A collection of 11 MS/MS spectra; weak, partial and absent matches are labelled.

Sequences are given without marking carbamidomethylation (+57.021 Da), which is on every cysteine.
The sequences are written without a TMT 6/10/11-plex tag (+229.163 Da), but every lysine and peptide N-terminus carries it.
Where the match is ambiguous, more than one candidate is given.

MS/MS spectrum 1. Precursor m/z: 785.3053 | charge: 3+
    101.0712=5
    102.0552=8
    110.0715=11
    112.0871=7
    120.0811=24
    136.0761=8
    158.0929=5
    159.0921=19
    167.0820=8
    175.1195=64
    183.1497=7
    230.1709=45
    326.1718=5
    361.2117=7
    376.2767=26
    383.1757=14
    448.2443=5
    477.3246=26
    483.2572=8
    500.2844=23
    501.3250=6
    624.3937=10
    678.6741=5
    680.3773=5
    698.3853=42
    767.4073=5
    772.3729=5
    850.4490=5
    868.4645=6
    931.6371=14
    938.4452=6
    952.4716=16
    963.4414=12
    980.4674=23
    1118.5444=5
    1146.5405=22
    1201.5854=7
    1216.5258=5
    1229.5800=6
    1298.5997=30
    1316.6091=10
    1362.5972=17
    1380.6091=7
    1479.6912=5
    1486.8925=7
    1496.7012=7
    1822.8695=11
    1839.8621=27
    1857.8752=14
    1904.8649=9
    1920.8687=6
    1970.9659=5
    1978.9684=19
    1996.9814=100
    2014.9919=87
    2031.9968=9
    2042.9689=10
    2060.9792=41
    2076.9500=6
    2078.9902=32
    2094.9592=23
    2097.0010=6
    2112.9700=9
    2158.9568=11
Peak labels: {"y1 +R": 175.12, "y4 +PLD": 500.28, "y6 +PT": 698.39, "b1 +M": 361.21, "b2 +S": 448.24, "y1-NH3": 158.09, "y4-NH3": 483.26, "y6-H2O": 680.38, "y7-H3PO4": 767.41, "b6-H3PO4": 980.47, "internal-PLD": 326.17, "imm. R-NH3": 112.09, "imm. F": 120.08, "whole tag": 230.17}
Rank 1: MSCFS(ph)RPS(ph)M(ox)S(ph)PTPLDR
Estimated confidence: medium, 80%
Observed mass: 2352.894 Da

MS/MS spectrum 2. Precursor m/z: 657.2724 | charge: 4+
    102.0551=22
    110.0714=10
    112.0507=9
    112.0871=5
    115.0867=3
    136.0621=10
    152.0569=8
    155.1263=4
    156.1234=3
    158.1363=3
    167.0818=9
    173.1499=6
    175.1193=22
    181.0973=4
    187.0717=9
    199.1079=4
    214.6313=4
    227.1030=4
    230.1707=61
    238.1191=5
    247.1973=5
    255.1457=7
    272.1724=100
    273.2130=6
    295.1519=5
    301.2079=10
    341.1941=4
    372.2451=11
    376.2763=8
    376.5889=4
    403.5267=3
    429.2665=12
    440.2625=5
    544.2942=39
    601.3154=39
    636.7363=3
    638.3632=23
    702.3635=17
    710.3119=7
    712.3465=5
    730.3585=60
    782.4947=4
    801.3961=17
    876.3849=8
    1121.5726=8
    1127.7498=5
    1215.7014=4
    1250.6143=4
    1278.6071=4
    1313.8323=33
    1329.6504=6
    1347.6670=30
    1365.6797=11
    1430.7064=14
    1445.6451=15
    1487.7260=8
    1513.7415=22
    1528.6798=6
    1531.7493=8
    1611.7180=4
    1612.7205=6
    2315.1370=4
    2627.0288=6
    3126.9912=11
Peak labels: {"y1 +R": 175.12, "y2 +P": 272.17, "b1 +A": 301.21, "b2 +A": 372.25, "b3 +G": 429.27, "b4 +D": 544.29, "b5 +G": 601.32, "b6 +E": 730.36, "b7 +A": 801.40, "y2-NH3": 255.15, "y3-H3PO4": 341.19, "y4-H3PO4": 440.26, "y6-H3PO4": 638.36, "y12-H3PO4": 1445.65, "b6-H2O": 712.35, "a1": 273.21, "a6": 702.36, "internal-PT-H2O": 181.10, "internal-GE": 187.07, "internal-PT": 199.11, "internal-PE": 227.10, "imm. E": 102.06, "imm. R-NH3": 112.09, "whole tag": 230.17}
Rank 1: AAGDGEATT(ph)PEERES(ph)PTVS(ph)PR
Estimated confidence: medium, 65%
Alternative assignments: AAGDGEAT(ph)T(ph)PEERESPTVS(ph)PR [very low, 15%]; AAGDGEAT(ph)TPEERES(ph)PTVS(ph)PR [very low, 15%]
Observed mass: 2625.060 Da

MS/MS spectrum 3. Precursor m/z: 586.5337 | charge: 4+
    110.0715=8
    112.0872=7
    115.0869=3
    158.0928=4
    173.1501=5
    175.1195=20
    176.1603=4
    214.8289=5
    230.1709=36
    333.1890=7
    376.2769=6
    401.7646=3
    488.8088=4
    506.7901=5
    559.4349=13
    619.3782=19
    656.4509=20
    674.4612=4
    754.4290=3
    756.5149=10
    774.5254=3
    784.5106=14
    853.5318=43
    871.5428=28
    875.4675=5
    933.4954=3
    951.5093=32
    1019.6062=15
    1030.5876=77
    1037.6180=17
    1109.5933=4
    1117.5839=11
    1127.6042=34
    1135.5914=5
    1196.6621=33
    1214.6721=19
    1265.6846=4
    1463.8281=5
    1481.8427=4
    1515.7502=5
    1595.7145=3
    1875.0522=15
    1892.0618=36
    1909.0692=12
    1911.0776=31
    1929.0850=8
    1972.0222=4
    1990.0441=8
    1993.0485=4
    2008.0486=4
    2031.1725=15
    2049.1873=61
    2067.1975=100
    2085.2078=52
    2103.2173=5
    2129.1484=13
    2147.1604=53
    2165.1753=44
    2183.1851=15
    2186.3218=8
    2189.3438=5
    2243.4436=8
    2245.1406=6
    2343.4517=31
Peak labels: {"y1 +R": 175.12, "y3 +SA": 333.19, "y7": 1030.59, "b2 +KS(ph)": 754.43, "y1-NH3": 158.09, "y7-H2O 2+": 506.79, "y9-H3PO4": 1196.66, "b2-H3PO4": 656.45, "b3-H3PO4": 784.51, "b4-H3PO4": 951.51, "a1": 559.43, "imm. R-NH3": 112.09, "whole tag": 230.17}
Rank 1: KS(ph)QS(ph)PS(ph)PKNESAR
Estimated confidence: fairly high, 90%
Calculated monoisotopic mass: 2342.1042 Da
Matched intensity: 25%
Observed mass: 2342.106 Da
Order not fixed by the main ion series: K1-S2, Q3-S6, P7-E10, S11-A12

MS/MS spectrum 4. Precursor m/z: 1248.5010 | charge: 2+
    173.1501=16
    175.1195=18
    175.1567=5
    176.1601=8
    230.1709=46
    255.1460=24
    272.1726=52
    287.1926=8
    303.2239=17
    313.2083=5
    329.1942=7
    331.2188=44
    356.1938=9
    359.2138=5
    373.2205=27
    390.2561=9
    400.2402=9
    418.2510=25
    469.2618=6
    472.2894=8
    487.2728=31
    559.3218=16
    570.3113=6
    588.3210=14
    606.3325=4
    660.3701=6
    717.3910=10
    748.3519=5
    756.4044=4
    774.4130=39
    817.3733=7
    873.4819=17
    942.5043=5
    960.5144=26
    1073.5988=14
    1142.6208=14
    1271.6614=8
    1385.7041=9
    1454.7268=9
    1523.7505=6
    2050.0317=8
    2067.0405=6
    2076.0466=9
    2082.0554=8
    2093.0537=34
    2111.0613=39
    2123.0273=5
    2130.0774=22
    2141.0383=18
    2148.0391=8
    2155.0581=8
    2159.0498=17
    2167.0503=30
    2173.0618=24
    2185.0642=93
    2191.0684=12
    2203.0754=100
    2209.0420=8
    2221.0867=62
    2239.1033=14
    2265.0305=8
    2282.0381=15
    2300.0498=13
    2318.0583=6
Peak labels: {"y1 +R": 175.12, "y2 +P": 272.17, "y3 +T": 373.22, "y4 +V": 472.29, "y5 +S": 559.32, "y6 +T": 660.37, "y7 +G": 717.39, "y8 +G": 774.41, "y9 +V": 873.48, "y10 +S": 960.51, "y11 +L": 1073.60, "b1 +T": 331.22, "b2 +S": 418.25, "y2-NH3": 255.15, "y3-NH3": 356.19, "y8-H2O": 756.40, "y10-H2O": 942.50, "y12-H3PO4": 1142.62, "y13-H3PO4": 1271.66, "y14-H3PO4": 1385.70, "b2-H2O": 400.24, "b3-H3PO4": 487.27, "b4-H3PO4": 588.32, "b5-H3PO4": 748.35, "a1": 303.22, "a2": 390.26, "whole tag": 230.17}
Rank 1: TSS(ph)TCS(ph)NES(ph)LSVGGTSVTPR
Estimated confidence: medium, 70%
Alternative assignments: TSST(ph)CS(ph)NES(ph)LSVGGTSVTPR [very low, 25%]
Observed mass: 2494.987 Da

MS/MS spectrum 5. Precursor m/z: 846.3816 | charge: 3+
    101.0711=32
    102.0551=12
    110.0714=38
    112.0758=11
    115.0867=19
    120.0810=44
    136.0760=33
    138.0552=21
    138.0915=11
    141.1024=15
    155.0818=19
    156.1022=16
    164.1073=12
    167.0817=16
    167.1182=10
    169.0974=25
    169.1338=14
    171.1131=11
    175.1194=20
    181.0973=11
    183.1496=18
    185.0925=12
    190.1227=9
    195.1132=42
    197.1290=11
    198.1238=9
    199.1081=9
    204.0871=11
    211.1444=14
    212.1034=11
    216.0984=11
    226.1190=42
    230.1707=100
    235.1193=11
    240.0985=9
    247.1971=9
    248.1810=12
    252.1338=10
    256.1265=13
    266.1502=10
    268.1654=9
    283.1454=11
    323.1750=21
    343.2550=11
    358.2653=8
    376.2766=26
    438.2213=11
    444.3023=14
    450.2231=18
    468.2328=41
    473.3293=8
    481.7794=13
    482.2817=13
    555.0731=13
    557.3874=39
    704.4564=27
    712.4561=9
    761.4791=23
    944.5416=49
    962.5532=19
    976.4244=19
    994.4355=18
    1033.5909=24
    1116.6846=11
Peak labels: {"y1 +R": 175.12, "b1 +L": 343.26, "b2 +T": 444.30, "b3 +I": 557.39, "b4 +F": 704.46, "b5 +G": 761.48, "b7 +NS": 962.55, "b8 +A": 1033.59, "y4-H3PO4": 468.23, "b7-H2O": 944.54, "imm. Q": 101.07, "imm. H": 110.07, "imm. F": 120.08, "whole tag": 230.17}
Rank 1: LTIFGNSAVS(ph)QPASSSN(deam)HS(ph)SR
Estimated confidence: very low, 35%
Alternative assignments: LTIFGNSAVSQPASSS(ph)NHS(ph)SR picked at isotope +1 [very low, 5%]; LTIFGNSAVSQPASS(ph)SNHS(ph)SR picked at isotope +1 [very low, 5%]; LTIFGNSAVSQPASSS(ph)NHSS(ph)R picked at isotope +1 [very low, 5%]
Observed mass: 2536.123 Da

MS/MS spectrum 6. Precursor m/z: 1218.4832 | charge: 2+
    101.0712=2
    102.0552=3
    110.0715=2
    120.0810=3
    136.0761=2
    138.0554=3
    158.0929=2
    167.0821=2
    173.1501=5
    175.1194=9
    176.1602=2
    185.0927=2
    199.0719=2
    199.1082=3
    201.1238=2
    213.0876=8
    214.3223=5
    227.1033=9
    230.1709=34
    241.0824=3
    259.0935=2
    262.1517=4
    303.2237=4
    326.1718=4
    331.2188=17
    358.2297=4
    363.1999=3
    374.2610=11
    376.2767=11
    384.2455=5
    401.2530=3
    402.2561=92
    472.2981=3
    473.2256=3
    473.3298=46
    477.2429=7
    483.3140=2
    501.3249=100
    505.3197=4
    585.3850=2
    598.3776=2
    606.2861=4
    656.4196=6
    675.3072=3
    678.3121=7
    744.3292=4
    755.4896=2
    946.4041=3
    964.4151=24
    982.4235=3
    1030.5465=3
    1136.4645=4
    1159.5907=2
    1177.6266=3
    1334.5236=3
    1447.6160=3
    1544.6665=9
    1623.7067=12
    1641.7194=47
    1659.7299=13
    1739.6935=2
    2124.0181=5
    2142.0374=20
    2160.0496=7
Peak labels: {"y1 +R": 175.12, "y2 +S": 262.15, "y3 +T": 363.20, "y4 +N": 477.24, "y5 +E": 606.29, "b1 +T": 331.22, "b2 +A": 402.26, "b3 +V": 501.32, "b4 +P": 598.38, "y1-NH3": 158.09, "y6-H3PO4": 675.31, "b2-H2O": 384.25, "b3-H2O": 483.31, "a1": 303.22, "a2": 374.26, "a3": 473.33, "imm. E": 102.06, "imm. Y": 136.08, "whole tag": 230.17}
Rank 1: TAVPPLS(ph)EGDGYS(ph)S(ph)ENTSR
Estimated confidence: low, 55%
Alternative assignments: TAVPPLS(ph)EGDGY(ph)SS(ph)ENTSR [very low, 25%]; TAVPPLSEGDGY(ph)S(ph)S(ph)ENTSR [very low, 10%]; TAVPPLS(ph)EGDGY(ph)S(ph)SENTSR [very low, 5%]
Observed mass: 2434.952 Da

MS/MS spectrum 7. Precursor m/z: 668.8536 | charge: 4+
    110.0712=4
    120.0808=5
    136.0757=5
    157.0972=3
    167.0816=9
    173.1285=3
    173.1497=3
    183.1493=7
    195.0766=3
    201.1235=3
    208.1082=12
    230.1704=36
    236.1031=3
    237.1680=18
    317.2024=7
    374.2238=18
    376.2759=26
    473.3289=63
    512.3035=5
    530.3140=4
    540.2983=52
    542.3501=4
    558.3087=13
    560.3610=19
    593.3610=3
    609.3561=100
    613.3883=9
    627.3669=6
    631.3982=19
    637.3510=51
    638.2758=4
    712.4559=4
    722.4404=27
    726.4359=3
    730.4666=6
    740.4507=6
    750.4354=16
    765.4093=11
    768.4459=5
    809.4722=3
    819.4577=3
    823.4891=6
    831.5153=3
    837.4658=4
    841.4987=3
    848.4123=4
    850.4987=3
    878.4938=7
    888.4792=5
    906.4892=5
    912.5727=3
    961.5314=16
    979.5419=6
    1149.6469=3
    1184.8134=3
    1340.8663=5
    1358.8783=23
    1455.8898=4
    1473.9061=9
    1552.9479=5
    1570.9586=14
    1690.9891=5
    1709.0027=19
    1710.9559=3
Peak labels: {"y1 +K": 376.28, "y2 +P": 473.33, "y2 2+": 237.17, "y3 +S": 560.36, "y4 +A": 631.40, "y5 +V": 730.47, "y6 +T": 831.52, "y9 +GKL": 1358.88, "y10 +N(deam)": 1473.91, "y11 +P": 1570.96, "b1 +S": 317.20, "b2 +G": 374.22, "b4 +PS": 558.31, "b6 +PL": 768.45, "y3-H2O": 542.35, "y4-H2O": 613.39, "y5-H2O": 712.46, "y9-H2O": 1340.87, "y10-H2O": 1455.89, "y11-H2O": 1552.95, "b4-H2O": 540.30, "b5-H2O": 637.35, "b6-H2O": 750.44, "b7-H3PO4": 837.47, "a4": 530.31, "a6": 740.45, "internal-TV-CO": 173.13, "internal-TV": 201.12, "internal-PN(deam)GK": 627.37, "internal-PN(deam)GKLT": 841.50, "whole tag": 230.17}
Rank 1: SGPSPLS(ph)S(ph)PN(deam)GKLTVASPK
Estimated confidence: fairly high, 90%
Calculated monoisotopic mass: 2671.3844 Da
Matched intensity: 61%
Observed mass: 2671.385 Da
Order not fixed by the main ion series: P3-S4, P5-L6, G11-L13

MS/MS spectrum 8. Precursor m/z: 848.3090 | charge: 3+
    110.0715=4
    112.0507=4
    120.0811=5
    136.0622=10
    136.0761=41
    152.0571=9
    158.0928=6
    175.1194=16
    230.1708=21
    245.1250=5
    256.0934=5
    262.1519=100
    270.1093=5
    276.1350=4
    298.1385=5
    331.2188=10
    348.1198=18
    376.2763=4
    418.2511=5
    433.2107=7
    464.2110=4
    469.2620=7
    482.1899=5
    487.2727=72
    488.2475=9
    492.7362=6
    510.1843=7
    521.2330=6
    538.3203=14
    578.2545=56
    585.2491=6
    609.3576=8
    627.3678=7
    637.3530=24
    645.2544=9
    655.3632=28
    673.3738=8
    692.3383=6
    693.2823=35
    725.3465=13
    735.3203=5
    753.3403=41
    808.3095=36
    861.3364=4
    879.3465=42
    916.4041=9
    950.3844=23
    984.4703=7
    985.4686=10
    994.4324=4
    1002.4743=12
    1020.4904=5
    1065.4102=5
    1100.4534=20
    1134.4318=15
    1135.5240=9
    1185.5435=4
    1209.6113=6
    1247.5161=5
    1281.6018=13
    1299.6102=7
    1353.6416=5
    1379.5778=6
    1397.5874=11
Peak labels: {"y1 +R": 175.12, "y2 +S": 262.15, "y4 +SD": 464.21, "y5 +G": 521.23, "y6 +G": 578.25, "y7 +D": 693.28, "y8 +D": 808.31, "y9 +A": 879.35, "y10 +A": 950.38, "y11 +D": 1065.41, "b1 +T": 331.22, "b2 +S": 418.25, "b3 +S(ph)": 585.25, "b5 +PA": 753.34, "b6 +Y": 916.40, "y1-NH3": 158.09, "y2-NH3": 245.13, "y9-H2O": 861.34, "y12-H3PO4": 1134.43, "y13-H3PO4": 1247.52, "b3-H3PO4": 487.27, "b5-H3PO4": 655.36, "b8-H3PO4": 1100.45, "a5": 725.35, "imm. Y": 136.08, "whole tag": 230.17}
Rank 1: TSS(ph)PAYS(ph)DIS(ph)DAADDGGSDSR
Estimated confidence: fairly high, 95%
Calculated monoisotopic mass: 2541.9026 Da
Matched intensity: 68%
Observed mass: 2541.905 Da
Order not fixed by the main ion series: P4-A5, S7-S10, S18-D19

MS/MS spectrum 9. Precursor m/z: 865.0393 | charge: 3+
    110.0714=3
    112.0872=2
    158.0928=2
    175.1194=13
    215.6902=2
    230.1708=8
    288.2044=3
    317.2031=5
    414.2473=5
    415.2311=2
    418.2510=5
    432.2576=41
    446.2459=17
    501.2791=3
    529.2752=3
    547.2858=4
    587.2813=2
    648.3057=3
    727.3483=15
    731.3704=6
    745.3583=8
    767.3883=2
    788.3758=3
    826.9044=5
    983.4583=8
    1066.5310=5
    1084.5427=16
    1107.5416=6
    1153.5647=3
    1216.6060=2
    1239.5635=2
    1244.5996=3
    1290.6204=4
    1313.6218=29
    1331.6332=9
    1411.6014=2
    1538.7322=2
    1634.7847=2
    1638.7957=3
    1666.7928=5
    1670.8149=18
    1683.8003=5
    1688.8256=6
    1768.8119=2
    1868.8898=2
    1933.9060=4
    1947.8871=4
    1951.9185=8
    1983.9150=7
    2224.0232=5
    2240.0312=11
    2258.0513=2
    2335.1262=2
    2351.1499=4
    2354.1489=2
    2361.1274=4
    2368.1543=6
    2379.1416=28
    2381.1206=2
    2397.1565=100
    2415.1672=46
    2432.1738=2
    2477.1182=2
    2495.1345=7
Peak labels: {"y1 +R": 175.12, "y2 +L": 288.20, "y4 +GS": 432.26, "y5 +N(deam)": 547.29, "b1 +S": 317.20, "b2 +E": 446.25, "b5 +PSD": 745.36, "y1-NH3": 158.09, "y4-H2O": 414.25, "y4-NH3": 415.23, "y5-H2O": 529.28, "y10-H3PO4": 1066.53, "b5-H2O": 727.35, "b8-H2O": 1107.54, "b9-H2O": 1244.60, "b10-H3PO4": 1331.63, "b10-H2O": 1411.60, "a2": 418.25, "imm. H": 110.07, "imm. R-NH3": 112.09, "whole tag": 230.17}
Rank 1: SEPSDHSRHS(ph)PQQPS(ph)N(deam)GSLR
Estimated confidence: fairly high, 85%
Calculated monoisotopic mass: 2592.0958 Da
Matched intensity: 30%
Observed mass: 2592.096 Da
Order not fixed by the main ion series: P3-D5, H6-S15, G17-S18

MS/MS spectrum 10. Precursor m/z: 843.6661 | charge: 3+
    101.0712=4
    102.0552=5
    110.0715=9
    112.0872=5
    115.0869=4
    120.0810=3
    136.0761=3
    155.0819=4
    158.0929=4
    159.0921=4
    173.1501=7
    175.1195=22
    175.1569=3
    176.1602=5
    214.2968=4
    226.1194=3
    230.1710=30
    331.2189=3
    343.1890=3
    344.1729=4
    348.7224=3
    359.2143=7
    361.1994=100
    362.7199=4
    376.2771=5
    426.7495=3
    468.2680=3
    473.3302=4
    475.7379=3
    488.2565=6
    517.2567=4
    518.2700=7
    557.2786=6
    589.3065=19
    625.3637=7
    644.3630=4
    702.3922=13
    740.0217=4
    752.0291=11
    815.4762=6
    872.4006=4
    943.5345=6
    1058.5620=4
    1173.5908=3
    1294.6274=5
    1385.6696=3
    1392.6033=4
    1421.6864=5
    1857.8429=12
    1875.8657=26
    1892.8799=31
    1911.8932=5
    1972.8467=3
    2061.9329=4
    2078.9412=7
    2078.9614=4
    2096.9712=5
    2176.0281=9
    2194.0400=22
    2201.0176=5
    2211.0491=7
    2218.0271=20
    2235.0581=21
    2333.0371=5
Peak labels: {"y1 +R": 175.12, "y2 +W": 361.20, "b1 +E": 359.21, "b2 +E": 488.26, "y1-NH3": 158.09, "y2-H2O": 343.19, "y2-NH3": 344.17, "b3-H3PO4": 557.28, "b5-H3PO4": 872.40, "a1": 331.22, "imm. E": 102.06, "imm. R-NH3": 112.09, "imm. W": 159.09, "whole tag": 230.17}
Rank 1: EES(ph)WES(ph)GRS(ph)ERGPPDWR
Estimated confidence: fairly high, 90%
Calculated monoisotopic mass: 2527.9763 Da
Matched intensity: 36%
Observed mass: 2527.976 Da
Order not fixed by the main ion series: S3-D15

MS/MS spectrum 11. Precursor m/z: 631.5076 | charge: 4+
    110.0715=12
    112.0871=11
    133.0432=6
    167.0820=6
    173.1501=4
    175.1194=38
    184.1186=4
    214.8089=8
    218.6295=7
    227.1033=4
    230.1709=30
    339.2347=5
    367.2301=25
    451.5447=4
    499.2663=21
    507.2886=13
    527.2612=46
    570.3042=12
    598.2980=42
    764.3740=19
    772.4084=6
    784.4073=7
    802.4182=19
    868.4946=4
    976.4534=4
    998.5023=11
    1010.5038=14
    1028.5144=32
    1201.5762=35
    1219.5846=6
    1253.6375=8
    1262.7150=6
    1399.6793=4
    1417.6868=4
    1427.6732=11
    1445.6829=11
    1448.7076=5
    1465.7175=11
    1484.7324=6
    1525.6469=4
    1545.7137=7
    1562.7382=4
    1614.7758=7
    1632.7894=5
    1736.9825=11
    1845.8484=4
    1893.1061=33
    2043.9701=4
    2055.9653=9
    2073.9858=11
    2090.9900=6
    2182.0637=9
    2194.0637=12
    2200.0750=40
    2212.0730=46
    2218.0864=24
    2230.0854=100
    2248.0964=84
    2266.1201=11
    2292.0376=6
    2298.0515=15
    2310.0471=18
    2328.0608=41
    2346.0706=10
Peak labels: {"y1 +R": 175.12, "b1 +H": 367.23, "b1 2+": 184.12, "b2 +C": 527.26, "b3 +A": 598.30, "y7-H3PO4": 802.42, "y9-H3PO4": 1028.51, "b5-H3PO4": 764.37, "b7-H3PO4": 976.45, "b11-H3PO4": 1525.65, "a1": 339.23, "a2": 499.27, "a3": 570.30, "imm. H": 110.07, "imm. R-NH3": 112.09, "imm. C(cam)": 133.04, "whole tag": 230.17}
Rank 1: HCAPS(ph)PDRS(ph)PELS(ph)SSRDR
Estimated confidence: very low, 25%
Alternative assignments: HCAPS(ph)PDRS(ph)PELSS(ph)SRDR [very low, 20%]; HCAPS(ph)PDRS(ph)PELSSS(ph)RDR [very low, 20%]
Observed mass: 2522.001 Da

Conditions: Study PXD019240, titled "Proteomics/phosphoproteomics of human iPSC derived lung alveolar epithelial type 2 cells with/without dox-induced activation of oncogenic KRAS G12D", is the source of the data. Sample species: Homo sapiens. Proteins were subjected to digestion with trypsin. Data were collected on Q Exactive HF-X. Note that fragments of known charge are reported as if singly charged.